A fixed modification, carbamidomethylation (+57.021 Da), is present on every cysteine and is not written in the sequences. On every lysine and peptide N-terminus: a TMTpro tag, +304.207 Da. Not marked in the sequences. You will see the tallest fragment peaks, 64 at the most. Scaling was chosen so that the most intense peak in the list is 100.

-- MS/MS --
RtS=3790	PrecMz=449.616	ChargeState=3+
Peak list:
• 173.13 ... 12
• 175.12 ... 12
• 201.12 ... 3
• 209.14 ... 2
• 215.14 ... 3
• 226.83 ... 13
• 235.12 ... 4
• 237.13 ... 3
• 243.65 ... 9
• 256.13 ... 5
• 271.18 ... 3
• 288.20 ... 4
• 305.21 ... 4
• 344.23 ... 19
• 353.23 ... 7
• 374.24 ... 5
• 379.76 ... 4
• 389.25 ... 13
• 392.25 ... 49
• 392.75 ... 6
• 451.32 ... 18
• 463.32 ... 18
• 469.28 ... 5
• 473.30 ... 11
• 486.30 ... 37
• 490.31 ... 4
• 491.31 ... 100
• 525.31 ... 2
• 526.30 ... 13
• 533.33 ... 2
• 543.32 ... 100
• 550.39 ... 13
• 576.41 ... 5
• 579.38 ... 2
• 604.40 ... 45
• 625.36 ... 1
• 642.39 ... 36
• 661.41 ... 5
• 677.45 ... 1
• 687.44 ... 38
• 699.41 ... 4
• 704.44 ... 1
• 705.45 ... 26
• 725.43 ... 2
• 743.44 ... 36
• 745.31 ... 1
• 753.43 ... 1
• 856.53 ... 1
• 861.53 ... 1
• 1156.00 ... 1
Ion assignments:
int(TV-28) 173.13
y1 175.12
int(TV) 201.12
int(IT) 215.14
y4^2 243.65
int(GPT) 256.13
y2-17 271.18
y2 288.20
tag ion 305.21
y3 389.25
b1 392.25
a2 463.32
y4-17 469.28
b2-18 473.30
y4 486.30
b2 491.31
y5-18 525.31
y5-17 526.30
y5 543.32
a3 576.41
b3 604.40
y6-17 625.36
y6 642.39
a4 677.45
b4-18 687.44
b4 705.45
y7-18 725.43
y7 743.44
b6 861.53
Match: SVITVGPTLR (very high, 99%)
Share of listed intensity explained: 83%
Protein's organism: Bdellovibrio bacteriovorus
Measured neutral mass: 1345.826 Da

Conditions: Organism of origin: Bdellovibrio bacteriovorus HD100. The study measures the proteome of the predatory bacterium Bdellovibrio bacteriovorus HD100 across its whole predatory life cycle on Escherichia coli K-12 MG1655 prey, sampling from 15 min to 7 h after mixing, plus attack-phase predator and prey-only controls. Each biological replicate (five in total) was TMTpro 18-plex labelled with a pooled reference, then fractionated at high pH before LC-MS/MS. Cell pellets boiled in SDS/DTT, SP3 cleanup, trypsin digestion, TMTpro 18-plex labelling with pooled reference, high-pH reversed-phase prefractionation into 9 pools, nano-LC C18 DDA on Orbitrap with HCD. Sample conditions: strain: HD100 and K-12 MG1655; material: cell pellet; genotype: wild type; medium: Ca/HEPES buffer. Proteins were cut into peptides with trypsin. The mass spectrometer was Orbitrap Fusion Lumos.